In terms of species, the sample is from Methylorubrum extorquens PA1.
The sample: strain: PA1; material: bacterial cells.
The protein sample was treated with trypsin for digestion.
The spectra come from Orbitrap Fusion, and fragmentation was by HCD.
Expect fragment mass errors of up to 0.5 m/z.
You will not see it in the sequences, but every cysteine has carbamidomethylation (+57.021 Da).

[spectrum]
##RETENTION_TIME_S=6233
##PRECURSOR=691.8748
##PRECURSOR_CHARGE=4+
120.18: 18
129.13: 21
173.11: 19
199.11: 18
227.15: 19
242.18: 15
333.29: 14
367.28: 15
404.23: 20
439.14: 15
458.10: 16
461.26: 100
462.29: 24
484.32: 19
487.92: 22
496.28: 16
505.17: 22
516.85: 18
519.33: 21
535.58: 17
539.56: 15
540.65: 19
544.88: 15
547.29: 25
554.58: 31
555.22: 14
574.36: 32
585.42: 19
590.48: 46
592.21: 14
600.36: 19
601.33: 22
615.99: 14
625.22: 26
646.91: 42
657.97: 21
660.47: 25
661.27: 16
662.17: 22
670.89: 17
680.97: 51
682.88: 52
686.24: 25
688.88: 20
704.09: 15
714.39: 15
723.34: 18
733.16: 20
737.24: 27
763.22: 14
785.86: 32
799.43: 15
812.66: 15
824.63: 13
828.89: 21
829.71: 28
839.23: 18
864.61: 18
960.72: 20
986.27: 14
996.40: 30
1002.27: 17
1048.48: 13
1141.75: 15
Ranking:
1) TGWRVPPGDAAALAEALKDALSLGASAR (99%)
Mods: none
Calculated monoisotopic mass: 2763.4668 Da
Mass error: +1.2 ppm
Cleavages seen: 13 of 27
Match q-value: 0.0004
Residues the ladder does not order: T1-V5, G8-A10, A14-A16, K18-A20, L21-S22, S26-R28
Annotated peaks:
y3+	333.29
y4+	404.23
y5+	461.26
y5+ iso1	462.29
b10++	519.33
y11++	544.88
b11++	554.58
y6+	574.36
b12++	590.48
b5+	600.36
y12++	601.33
b13++	646.91
y21+++	657.97
y15++	737.24
y17++	828.89
b17++	839.23
y18++	864.61
b19++ or y10+	960.72
y21++	986.27
b20++	996.40